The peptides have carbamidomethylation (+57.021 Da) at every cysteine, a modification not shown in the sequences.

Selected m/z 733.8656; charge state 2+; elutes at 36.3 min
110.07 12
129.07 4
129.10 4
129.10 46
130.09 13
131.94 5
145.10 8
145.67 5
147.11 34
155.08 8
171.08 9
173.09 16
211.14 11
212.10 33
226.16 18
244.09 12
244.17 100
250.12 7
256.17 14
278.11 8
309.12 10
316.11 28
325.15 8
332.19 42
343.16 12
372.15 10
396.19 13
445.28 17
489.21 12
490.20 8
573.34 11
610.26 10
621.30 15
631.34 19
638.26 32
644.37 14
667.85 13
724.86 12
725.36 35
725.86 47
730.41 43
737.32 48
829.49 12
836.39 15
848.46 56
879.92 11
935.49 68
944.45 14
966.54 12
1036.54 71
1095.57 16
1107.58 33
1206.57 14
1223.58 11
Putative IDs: {"DQQEHVVATSQPK": "99%"}
Modifications: none
Monoisotopic mass: 1465.7161 Da
Precursor error: +0.4 ppm
Precursor neutral mass: 1465.717 Da
Interpreted peaks: {"y1": 147.11, "y2": 244.17, "y6": 631.34, "y7": 730.41, "y8": 829.49, "y9": 966.54, "b2": 244.09, "b3": 372.15, "b5": 638.26, "b6": 737.32, "b7": 836.39, "y1-H2O": 129.10, "y1-NH3": 130.09, "y2-H2O": 226.16, "a5": 610.26, "precursor-H2O^2+": 724.86, "precursor-NH3^2+": 725.36, "Imm-H": 110.07, "precursor-NH3^2+ isotope": 725.86}

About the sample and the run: This sample is of Homo sapiens origin. Fragmentation | HCD.